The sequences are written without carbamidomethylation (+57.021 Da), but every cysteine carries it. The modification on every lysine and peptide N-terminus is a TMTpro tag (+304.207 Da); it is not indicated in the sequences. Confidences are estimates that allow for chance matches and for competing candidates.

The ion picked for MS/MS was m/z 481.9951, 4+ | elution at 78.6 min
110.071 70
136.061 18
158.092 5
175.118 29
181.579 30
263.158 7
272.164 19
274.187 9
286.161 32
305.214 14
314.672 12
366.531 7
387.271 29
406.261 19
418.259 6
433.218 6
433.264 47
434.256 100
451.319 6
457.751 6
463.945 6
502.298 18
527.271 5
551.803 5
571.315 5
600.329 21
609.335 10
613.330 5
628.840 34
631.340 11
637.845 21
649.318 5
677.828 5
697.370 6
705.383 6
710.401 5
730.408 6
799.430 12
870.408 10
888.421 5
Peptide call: EHGPFRS[+79.9663]VEDLVR (0.99)
Modifications: phosphorylation on S7
Formula: C75[13C]7H131N22[15N]2O27P
Theoretical neutral mass: 1923.9529 Da
Cleavages seen: 9 of 12
From protein: Endonuclease/exonuclease/phosphatase family domain-containing protein 1 (Eepd1, Q3TGW2)
Measured neutral mass: 1923.951 Da
Order taken from the database: P4-S7
Fragment matches:
immonium H: 110.07
y1-NH3: 158.09
y1: 175.12
y2: 274.19
b2++: 286.16
cleaved tag: 305.21
b3++: 314.67
y3: 387.27
a1: 406.26
y10+++: 433.22
b1: 434.26
y4: 502.30
y9-H3PO4++: 551.80
b2: 571.32
y10-H3PO4++: 600.33
y5-H2O: 613.33
y11-H3PO4++: 628.84
y5: 631.34
y10++: 649.32
y11++: 677.83
y12-H3PO4++: 697.37
y6: 730.41
y7-H3PO4: 799.43

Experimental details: Organism of origin: Mus musculus. Digested with trypsin. Fragmentation by HCD; spectra measured on Orbitrap Eclipse.